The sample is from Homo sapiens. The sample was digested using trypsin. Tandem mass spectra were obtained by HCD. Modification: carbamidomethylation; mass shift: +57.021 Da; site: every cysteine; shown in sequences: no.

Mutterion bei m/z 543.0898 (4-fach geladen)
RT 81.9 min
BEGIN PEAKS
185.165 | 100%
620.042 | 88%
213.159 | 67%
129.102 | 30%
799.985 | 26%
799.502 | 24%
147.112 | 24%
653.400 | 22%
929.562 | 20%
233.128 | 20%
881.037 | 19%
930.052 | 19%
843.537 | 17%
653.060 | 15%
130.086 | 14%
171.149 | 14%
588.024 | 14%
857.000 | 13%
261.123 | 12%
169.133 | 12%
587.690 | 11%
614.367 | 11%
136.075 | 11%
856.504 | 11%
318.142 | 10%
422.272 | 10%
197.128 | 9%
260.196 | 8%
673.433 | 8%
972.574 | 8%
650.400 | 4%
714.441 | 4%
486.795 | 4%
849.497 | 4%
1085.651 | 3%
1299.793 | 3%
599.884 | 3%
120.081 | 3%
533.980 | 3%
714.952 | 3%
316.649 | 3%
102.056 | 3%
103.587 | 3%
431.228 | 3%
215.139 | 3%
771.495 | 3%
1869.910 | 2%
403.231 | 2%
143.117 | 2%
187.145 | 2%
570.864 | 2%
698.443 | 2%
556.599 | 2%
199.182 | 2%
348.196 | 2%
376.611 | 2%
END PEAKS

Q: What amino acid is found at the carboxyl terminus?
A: It is lysine (K).

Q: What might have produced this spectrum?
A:
#1 LVVPYGLKTLLEGISRAVLK [0.99]

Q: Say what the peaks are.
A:
147.112  y1
260.196  y2
673.433  y6
843.537  y8
422.272  y8^2
972.574  y9
486.795  y9^2
1085.651  y10
599.884  y11^2
1299.793  y12
650.400  y12^2
714.441  y13^2
799.502  y15^2
881.037  y16^2
587.690  y16^3
929.562  y17^2
620.042  y17^3
653.060  y18^3
213.159  b2
129.102  y1-H2O
130.086  y1-NH3
185.165  a2
169.133  int(VP-CO)
187.145  int(TL-CO)
197.128  int(VP)
215.139  int(TL)
233.128  int(PY-CO)
261.123  int(PY)
318.142  int(PYG)
431.228  int(PYGL)
102.056  imm E
136.075  imm Y
588.024  y16^3+i
653.400  y18^3+i

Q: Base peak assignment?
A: The identity of the m/z 185.165 peak is a2: the first 2 residues (LV), charge 1+, minus CO.